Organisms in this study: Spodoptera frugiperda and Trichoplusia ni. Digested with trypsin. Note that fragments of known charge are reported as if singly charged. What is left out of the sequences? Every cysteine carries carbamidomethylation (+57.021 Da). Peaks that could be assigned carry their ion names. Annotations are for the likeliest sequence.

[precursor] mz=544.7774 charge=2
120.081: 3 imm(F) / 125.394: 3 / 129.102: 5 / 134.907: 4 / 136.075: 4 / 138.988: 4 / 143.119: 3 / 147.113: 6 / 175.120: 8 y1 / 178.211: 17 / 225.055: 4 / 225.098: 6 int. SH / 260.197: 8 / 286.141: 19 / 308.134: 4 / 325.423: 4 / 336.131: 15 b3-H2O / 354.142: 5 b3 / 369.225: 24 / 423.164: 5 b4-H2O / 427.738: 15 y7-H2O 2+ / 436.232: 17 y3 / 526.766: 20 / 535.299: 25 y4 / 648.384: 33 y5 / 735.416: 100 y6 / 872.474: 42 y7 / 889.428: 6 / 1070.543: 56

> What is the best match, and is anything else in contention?
* ESHSLVNFR | very high